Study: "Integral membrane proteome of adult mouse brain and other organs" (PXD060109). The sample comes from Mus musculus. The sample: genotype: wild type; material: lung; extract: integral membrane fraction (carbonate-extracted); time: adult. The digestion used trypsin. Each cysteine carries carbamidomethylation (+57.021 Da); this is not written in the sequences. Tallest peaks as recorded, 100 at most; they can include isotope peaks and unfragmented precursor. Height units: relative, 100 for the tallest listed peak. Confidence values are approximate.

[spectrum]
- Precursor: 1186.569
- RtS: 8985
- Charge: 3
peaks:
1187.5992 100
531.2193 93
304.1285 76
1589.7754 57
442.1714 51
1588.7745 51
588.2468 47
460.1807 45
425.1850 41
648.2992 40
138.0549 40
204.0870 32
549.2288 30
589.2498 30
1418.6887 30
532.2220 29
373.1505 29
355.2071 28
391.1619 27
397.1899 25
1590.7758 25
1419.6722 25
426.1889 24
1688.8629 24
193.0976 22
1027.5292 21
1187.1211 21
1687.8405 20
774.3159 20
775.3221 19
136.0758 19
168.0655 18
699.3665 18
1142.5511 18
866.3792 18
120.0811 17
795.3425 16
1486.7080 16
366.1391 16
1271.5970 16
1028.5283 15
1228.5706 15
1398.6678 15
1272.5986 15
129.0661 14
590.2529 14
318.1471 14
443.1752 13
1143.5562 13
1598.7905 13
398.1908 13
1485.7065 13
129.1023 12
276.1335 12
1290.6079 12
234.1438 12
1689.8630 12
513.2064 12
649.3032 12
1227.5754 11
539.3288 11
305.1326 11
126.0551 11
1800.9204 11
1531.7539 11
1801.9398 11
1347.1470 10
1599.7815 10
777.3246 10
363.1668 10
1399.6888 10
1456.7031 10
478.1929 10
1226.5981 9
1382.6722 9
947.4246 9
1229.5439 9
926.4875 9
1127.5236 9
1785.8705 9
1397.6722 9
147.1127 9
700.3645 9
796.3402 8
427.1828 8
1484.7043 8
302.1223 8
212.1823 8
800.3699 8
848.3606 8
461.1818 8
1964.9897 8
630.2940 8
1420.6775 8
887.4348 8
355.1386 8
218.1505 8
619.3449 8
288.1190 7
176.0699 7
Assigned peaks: 120.0811 -> immonium F, 129.1023 -> y1-H2O, 136.0758 -> immonium Y, 147.1127 -> y1, 176.0699 -> b1, 218.1505 -> y2, 276.1335 -> a2, 288.1190 -> internal EAS, 304.1285 -> b2, 305.1326 -> b2 isotope, 318.1471 -> internal AVM[+15.9949], 355.2071 -> y3, 363.1668 -> a3, 373.1505 -> b3-H2O, 391.1619 -> b3, 460.1807 -> b4-H2O, 461.1818 -> b4-H2O isotope, 478.1929 -> b4, 531.2193 -> b5-H2O, 532.2220 -> b5-H2O isotope, 539.3288 -> y5, 549.2288 -> b5, 630.2940 -> b6-H2O, 648.2992 -> b6, 649.3032 -> b6 isotope, 699.3665 -> y6, 700.3645 -> y6 isotope, 777.3246 -> b7-H2O, 795.3425 -> b7, 796.3402 -> b7 isotope, 848.3606 -> b8-H2O, 866.3792 -> b8, 926.4875 -> y8, 1027.5292 -> y9, 1028.5283 -> y9 isotope, 1142.5511 -> y10, 1143.5562 -> y10 isotope, 1271.5970 -> y11, 1272.5986 -> y11 isotope, 1418.6887 -> y12, 1531.7539 -> y13, 1588.7745 -> y14, 1589.7754 -> y14 isotope, 1590.7758 -> y14 2nd isotope, 1687.8405 -> y15, 1800.9204 -> y16
Candidate sequences:
1) [+27.9949]-FQSSAVM[+15.9949]ALQEASEAYLVGLFEDTNLCAIHAK, 90%
Calculated mass: 3556.6854 Da
Cleavages seen: 22 of 31
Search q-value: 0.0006
Residues whose order the peaks leave open: L9-Y16, N25-L26, A28-I29